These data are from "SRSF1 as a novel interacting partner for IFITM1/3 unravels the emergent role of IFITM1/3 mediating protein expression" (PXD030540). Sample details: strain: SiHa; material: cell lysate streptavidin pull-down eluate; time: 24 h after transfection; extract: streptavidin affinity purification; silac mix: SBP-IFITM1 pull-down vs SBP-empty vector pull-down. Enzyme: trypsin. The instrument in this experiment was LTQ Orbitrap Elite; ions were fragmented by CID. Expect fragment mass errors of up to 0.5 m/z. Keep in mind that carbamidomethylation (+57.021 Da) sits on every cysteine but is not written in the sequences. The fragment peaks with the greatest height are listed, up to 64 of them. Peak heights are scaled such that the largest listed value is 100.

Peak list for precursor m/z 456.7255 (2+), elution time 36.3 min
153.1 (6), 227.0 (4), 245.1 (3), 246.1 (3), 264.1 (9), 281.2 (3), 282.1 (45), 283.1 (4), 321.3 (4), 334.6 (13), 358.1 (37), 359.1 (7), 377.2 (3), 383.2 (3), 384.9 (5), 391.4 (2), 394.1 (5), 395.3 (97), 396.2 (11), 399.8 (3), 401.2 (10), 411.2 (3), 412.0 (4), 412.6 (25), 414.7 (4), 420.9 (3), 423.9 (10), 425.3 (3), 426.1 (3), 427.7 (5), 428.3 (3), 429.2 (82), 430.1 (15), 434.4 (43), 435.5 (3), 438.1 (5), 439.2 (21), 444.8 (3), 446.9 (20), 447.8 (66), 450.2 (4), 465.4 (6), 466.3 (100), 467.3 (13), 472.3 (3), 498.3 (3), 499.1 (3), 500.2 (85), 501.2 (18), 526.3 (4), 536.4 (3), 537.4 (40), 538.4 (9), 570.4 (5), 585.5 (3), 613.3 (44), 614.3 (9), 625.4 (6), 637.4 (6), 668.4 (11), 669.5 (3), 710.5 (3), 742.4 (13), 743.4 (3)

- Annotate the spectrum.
  153.1 [y1], 282.1 [y2], 395.3 [y3], 466.3 [y4], 537.4 [y5], 668.4 [y6], 334.6 [y6^2+], 245.1 [b2], 264.1 [y2-18], 227.0 [b2-18], 358.1 [b3-18], 429.2 [b4-18], 500.2 [b5-18], 613.3 [b6-18], 742.4 [b7-18], 447.8 [precursor-18^2+], 359.1 [b3-18 iso1], 396.2 [y3 iso1], 430.1 [b4-18 iso1], 467.3 [y4 iso1], 501.2 [b5-18 iso1], 538.4 [y5 iso1], 614.3 [b6-18 iso1], 669.5 [y6 iso1], 743.4 [b7-18 iso1]

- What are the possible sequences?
  EDMAALEK[+6.0201] 0.99

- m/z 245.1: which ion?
  The ion b2 gives the peak at m/z 245.1; it corresponds to the first 2 residues (ED), charge 1+.